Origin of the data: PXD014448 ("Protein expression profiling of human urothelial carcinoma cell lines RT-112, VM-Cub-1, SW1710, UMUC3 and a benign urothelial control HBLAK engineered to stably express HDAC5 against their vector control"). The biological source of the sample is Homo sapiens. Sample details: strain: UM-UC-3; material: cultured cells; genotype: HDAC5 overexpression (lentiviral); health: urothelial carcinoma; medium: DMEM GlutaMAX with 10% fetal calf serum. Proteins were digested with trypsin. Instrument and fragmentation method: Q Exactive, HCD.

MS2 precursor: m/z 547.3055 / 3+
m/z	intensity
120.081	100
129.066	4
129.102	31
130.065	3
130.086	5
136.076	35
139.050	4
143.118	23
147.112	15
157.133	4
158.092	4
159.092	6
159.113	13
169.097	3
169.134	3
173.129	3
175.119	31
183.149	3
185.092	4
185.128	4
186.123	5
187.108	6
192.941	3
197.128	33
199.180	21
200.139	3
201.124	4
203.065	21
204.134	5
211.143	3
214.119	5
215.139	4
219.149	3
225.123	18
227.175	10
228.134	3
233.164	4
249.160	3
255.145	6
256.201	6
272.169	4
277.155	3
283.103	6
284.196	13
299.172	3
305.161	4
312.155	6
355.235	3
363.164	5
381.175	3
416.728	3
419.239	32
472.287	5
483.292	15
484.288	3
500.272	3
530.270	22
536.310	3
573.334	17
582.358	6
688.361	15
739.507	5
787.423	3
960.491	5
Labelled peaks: {"175.119": "y1 +R", "272.169": "y2 +P", "472.287": "y4 +SL", "573.334": "y5 +T", "688.361": "y6 +D", "787.423": "y7 +V", "284.196": "b2 +[Carbamidomethyl]-IL", "355.235": "b3 +A", "483.292": "b4 +Q", "582.358": "b5 +V", "158.092": "y1-NH3", "255.145": "y2-NH3", "228.134": "y4-NH3 2+", "143.118": "a1", "256.201": "a2", "299.172": "int. AQV"}
Peptide candidates:
1) [Carbamidomethyl]-ILAQVVGDVDTSLPR (0.70)